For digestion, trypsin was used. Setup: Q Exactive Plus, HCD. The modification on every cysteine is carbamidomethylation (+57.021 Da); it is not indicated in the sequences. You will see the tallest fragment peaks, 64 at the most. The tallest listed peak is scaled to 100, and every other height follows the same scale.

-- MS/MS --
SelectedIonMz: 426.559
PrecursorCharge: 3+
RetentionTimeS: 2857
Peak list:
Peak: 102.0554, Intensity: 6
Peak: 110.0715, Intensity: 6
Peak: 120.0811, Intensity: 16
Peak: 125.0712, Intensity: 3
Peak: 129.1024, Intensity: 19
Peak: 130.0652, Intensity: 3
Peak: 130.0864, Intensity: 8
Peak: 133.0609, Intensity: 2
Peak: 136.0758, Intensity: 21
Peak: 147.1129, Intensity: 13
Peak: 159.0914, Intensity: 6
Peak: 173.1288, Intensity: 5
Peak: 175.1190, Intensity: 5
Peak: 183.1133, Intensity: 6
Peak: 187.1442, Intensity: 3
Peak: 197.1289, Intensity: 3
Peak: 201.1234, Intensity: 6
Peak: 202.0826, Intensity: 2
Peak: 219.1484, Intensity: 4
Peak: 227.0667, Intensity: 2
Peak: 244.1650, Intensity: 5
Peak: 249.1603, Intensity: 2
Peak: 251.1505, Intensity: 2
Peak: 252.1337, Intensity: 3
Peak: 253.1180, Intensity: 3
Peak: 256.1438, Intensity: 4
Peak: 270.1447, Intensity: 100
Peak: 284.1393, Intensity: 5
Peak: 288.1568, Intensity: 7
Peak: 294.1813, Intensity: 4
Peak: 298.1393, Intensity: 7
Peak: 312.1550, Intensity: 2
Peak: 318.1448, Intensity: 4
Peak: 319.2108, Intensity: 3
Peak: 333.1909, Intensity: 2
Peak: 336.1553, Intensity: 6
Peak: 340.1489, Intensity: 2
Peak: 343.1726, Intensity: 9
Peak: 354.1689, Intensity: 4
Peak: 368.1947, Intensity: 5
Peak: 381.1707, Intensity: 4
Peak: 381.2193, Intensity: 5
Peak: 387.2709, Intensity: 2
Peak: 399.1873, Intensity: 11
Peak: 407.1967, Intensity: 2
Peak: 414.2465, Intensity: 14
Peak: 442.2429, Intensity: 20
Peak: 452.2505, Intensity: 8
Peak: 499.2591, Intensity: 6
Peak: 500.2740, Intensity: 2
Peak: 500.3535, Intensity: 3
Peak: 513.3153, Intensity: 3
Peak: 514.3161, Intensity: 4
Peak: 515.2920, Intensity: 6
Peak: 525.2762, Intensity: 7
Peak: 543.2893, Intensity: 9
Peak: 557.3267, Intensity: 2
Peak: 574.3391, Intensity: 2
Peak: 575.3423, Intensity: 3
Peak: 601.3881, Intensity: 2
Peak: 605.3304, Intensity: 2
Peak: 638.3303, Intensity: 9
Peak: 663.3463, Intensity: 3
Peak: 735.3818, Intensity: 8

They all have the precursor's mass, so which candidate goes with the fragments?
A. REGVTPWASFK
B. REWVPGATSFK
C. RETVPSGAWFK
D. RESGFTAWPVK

Answer A: REGVTPWASFK. b and y ions matched to peaks: 9 for A, 3 for B, 2 for C and 1 for D.

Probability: 0.99
Peak annotations: 102.0554 (imm(E)), 120.0811 (imm(F)), 129.1024 (y1-H2O), 130.0864 (y1-NH3), 147.1129 (y1), 159.0914 (imm(W)), 294.1813 (y2), 343.1726 (b3), 368.1947 (y6^2), 414.2465 (a4), 442.2429 (b4), 452.2505 (y4), 515.2920 (a5), 525.2762 (b5-H2O), 543.2893 (b5), 638.3303 (y5), 735.3818 (y6)